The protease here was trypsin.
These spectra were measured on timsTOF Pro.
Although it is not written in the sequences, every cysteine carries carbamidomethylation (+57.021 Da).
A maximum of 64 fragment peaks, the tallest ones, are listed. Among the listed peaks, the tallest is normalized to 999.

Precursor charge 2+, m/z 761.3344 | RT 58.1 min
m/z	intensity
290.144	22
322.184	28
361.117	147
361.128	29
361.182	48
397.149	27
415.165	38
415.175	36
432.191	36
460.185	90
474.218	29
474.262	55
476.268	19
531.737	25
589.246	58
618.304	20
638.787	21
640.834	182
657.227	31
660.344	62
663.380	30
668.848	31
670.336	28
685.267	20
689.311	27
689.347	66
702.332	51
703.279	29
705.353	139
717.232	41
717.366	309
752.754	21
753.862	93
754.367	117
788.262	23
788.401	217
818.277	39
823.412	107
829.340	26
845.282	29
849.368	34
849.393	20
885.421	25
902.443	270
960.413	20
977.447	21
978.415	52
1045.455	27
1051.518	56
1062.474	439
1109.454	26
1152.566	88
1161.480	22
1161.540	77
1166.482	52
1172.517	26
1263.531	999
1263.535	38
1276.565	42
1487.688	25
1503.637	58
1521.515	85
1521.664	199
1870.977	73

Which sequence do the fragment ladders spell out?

The neutral mass is 1520.654 Da for the 2+ precursor at m/z 761.3344.

Take water plus a proton (19.018) as the start and read the y series from the C-terminus:
y2 290.144: +271.126 = a mass that would fit D + R
y3 361.182: +71.038 = A
y4 474.262: +113.080 = L/I
y5 660.344: +186.082 = W
y6 717.366: +57.022 = G
y7 788.401: +71.035 = A
y8 902.443: +114.042 = N
y9 1062.474: +160.031 = C(+57.02)
y10 1161.540: +99.066 = V
y11 1276.565: +115.025 = D
From the final y ion to the full peptide (MH+): 245.10 = a mass that would fit M + N

Beginning at a proton (1.007), read the b ions from the N-terminus:
b 361.117: +360.110 = residues left unassigned
b 460.185: +99.068 = V
b 1161.480: +701.295 = residues left unassigned
The last b ion falls 342.17 short of MH+ minus water, which corresponds to a mass that would fit R + W

These steps get as far as {245.10}DVCNAGWLA{271.126}, leaving the gaps open. L is written for L/I.

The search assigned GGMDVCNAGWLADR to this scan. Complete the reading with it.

245.10 Da is GGM, whose residues add up to 245.083.
271.126 Da is DR, whose residues add up to 271.128.
Peptide mass: 1520.650 Da (calculated).

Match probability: 99%
Annotation: 290.144 y2; 361.182 y3; 474.262 y4; 660.344 y5; 717.366 y6; 788.401 y7; 902.443 y8; 1062.474 y9; 531.737 y9++; 1161.540 y10; 1276.565 y11; 638.787 y11++; 361.117 b4; 460.185 b5; 1161.480 b11; 885.421 y8-NH3; 1045.455 y9-NH3; 717.232 b7-NH3; 788.262 b8-NH3; 845.282 b9-NH3; 432.191 a5